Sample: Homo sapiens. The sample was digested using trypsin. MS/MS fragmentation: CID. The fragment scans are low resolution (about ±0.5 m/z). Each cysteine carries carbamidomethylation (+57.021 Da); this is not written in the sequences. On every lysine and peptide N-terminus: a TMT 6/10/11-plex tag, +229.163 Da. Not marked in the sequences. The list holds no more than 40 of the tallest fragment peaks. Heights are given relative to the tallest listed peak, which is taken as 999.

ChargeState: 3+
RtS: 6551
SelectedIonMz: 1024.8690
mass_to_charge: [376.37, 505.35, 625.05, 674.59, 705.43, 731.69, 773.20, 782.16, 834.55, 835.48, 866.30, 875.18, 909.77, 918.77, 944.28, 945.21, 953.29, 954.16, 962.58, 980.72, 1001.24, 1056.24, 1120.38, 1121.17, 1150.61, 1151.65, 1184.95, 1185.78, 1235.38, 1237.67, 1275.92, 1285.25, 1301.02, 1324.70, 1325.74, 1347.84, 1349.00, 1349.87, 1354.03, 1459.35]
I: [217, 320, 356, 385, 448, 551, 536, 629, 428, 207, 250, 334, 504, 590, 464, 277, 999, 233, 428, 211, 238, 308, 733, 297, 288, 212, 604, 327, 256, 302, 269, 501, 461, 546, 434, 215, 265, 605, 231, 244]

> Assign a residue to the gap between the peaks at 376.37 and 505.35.
Spacing 128.98 -> glutamate (E), residue mass 129.04.

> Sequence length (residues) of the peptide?
Number of residues: 21.

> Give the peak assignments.
* 376.37 = y1 +K
* 505.35 = y2 +E
* 705.43 = y4 +TV
* 834.55 = y5 +E
* 962.58 = y6 +Q
* 1150.61 = y8 +MG
* 1237.67 = y9 +S
* 1324.70 = y10 +S
* 1301.02 = y19^2+
* 625.05 = b7^2+
* 1347.84 = b8 +V
* 674.59 = b8^2+
* 731.69 = b9^2+ +N
* 782.16 = b10^2+ +T
* 875.18 = b11^2+ +W
* 918.77 = b12^2+ +S
* 1056.24 = b15^2+ +SMG
* 1120.38 = b16^2+ +Q
* 1184.95 = b17^2+ +E
* 1235.38 = b18^2+ +T
* 1275.92 = b19-H2O^2+
* 866.30 = b11-H2O^2+ or b11-NH3^2+
* 835.48 = y5 isotope
* 1151.65 = y8 isotope
* 1325.74 = y10 isotope

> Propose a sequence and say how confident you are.
QDKAEAFVNTWSSMGQETVEK [99%]

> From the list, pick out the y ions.
y1, y2, y4, y5, y6, y8, y9, y10 and y19.

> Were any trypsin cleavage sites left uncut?
Missed after K3; count 1.